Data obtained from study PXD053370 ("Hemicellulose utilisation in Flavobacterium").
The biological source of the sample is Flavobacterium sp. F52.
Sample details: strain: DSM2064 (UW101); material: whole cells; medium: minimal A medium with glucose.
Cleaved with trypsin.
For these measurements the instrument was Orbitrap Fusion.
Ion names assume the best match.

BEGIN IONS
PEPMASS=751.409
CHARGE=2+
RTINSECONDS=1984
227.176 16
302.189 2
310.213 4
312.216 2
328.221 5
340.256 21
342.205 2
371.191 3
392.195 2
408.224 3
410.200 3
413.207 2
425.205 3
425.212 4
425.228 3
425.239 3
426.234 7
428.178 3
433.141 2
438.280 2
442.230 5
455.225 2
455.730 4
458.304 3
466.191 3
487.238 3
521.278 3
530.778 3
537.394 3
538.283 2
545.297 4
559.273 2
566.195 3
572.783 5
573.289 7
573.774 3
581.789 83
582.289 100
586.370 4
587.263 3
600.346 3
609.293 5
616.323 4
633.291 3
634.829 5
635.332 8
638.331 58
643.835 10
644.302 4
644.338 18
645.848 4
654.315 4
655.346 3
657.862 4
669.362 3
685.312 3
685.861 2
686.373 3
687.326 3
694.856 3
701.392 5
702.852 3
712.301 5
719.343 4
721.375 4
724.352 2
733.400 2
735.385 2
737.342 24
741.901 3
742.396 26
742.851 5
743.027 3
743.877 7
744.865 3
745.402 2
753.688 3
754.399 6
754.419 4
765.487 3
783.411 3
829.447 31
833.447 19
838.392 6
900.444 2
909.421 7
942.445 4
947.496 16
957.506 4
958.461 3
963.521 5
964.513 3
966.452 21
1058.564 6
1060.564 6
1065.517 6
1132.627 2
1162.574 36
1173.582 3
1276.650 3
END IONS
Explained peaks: 737.342 is y6 | 838.392 is y7 | 909.421 is y8 | 455.225 is y8(2+) | 966.452 is y9 | 1065.517 is y10 | 1162.574 is y11 | 581.789 is y11(2+) | 638.331 is y12(2+) | 227.176 is b2 | 340.256 is b3 | 765.487 is b8 | 719.343 is y6-18 | 572.783 is y11-18(2+) | 685.861 is y13-18(2+) | 310.213 is internal LPV | 371.191 is internal ATPT | 426.234 is internal PVGAT | 582.289 is y11(2+) iso1
Proposed sequence: IILPVGATPTDYNK (strong, 90%)
PTMs: none | Chemical formula: C69H112N16O21 | Monoisotopic mass: 1500.8188 Da | Explained intensity: 52% | Bond coverage: 7 of 13 | Neutral mass: 1500.803 Da | Order not shown by the fragments: P9-K14
Probably co-isolated: TILDTQGADQLIGR (2+, m/z 750.91): 328.221 is b3 | 458.304 is y4 | 586.370 is y5 | 701.392 is y6 | 829.447 is y8 | 957.506 is y9 | 1173.582 is y11